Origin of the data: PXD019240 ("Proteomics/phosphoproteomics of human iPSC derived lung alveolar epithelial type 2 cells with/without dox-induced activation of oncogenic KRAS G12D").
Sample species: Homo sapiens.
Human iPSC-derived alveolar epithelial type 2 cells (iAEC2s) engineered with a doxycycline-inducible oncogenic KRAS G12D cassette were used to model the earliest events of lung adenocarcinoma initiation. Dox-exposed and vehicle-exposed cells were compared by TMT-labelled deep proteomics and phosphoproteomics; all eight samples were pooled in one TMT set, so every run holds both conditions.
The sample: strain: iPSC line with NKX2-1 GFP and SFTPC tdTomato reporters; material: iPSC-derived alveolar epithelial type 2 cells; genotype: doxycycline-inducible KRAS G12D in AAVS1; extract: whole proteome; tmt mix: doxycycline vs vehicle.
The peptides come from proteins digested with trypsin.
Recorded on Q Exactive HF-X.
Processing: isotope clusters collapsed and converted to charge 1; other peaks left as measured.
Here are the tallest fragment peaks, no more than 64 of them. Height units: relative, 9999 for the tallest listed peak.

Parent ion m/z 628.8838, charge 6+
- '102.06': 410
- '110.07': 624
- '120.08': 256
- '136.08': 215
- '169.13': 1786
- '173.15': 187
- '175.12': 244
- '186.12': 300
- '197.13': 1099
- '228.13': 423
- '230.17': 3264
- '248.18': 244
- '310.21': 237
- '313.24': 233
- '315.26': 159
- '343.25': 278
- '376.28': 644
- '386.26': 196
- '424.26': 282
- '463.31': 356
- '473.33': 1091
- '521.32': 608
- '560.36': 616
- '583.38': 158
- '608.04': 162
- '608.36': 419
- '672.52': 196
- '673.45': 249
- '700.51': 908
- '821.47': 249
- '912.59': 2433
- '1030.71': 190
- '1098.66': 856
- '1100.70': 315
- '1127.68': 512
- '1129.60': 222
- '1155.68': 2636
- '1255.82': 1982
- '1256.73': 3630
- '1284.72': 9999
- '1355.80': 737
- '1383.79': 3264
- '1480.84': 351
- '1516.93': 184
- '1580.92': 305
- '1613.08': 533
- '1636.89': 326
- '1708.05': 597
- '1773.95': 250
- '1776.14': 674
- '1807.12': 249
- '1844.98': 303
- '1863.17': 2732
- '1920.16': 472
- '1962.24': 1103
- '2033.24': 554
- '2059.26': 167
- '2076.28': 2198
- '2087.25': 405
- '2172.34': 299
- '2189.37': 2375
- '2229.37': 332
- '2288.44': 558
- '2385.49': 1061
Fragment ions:
- 102.06: E immonium
- 136.08: Y immonium
- 169.13: VP-CO internal
- 197.13: VP internal
- 228.13: LN internal
- 230.17: whole tag
- 310.21: PVL internal
- 315.26: a1
- 343.25: b1
- 376.28: y1
- 424.26: PVLN internal
- 473.33: y2
- 521.32: b5++
- 560.36: y3
- 583.38: K(tmt)PQ internal
- 608.36: SYK(tmt) internal
- 672.52: a2
- 673.45: y4
- 700.51: b2
- 912.59: b4
- 1030.71: y5
- 1098.66: b6
- 1127.68: a7
- 1155.68: b7
- 1255.82: y7
- 1256.73: a8
- 1284.72: b8
- 1355.80: a9
- 1383.79: b9
- 1480.84: b10
- 1613.08: y8
- 1776.14: y9
- 1863.17: y10
- 1962.24: y11
- 2059.26: y12-NH3
- 2076.28: y12
- 2172.34: y13-NH3
- 2189.37: y13
- 2288.44: y14
- 2385.49: y15
Best hit: (tmt)-LK(tmt)PDEGGEVPVLNVSYK(tmt)PQK(tmt)ISPK(tmt)
Match probability: 0.99
Modified residues: a TMT 6/10/11-plex tag on the N-terminus, a TMT 6/10/11-plex tag on K2, a TMT 6/10/11-plex tag on K17, a TMT 6/10/11-plex tag on K20 and a TMT 6/10/11-plex tag on K24 | Precursor error: +0.4 ppm | Protein: ATP-binding cassette sub-family E member 1 (ABCE1, P61221) | Protein positions: 396-419 | Species: Homo sapiens